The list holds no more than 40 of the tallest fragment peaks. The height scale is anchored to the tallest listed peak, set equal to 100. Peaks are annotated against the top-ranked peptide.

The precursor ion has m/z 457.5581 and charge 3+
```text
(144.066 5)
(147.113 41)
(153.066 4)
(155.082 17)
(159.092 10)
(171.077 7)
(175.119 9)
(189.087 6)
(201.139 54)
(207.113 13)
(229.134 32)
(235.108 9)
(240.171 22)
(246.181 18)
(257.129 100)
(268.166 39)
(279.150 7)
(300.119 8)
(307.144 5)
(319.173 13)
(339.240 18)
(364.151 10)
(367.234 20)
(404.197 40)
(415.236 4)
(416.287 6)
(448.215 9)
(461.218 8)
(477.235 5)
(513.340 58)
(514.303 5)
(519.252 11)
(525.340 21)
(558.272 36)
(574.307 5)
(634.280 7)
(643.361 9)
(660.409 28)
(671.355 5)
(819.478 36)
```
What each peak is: 319.17 is y(3); 207.11 is a(2); 519.25 is y(5); 364.15 is b(3); 448.22 is y(4); 175.12 is y(1); 235.11 is b(2); 634.28 is y(6); 477.24 is b(4)
Proposed sequence: SFELLFDAEGSR
Assignment confidence: 0.90
Mods: none
Calculated mass: 1369.6514 Da
Mass error: +0.8 ppm
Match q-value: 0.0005
Neutral mass: 1369.652 Da
Order taken from the database: S1-F2, L5-F6, G10-S11

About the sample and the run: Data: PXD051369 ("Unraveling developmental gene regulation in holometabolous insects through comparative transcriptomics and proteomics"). Sample organism: Bombyx mori. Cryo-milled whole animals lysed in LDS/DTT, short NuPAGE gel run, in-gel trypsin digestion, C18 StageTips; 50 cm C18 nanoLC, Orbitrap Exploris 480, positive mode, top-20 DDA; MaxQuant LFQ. Sample details: material: whole animal; time: egg, freshly laid (white); stage: egg. Proteins were subjected to digestion with trypsin. Recorded with HCD fragmentation (instrument: Orbitrap Exploris 480).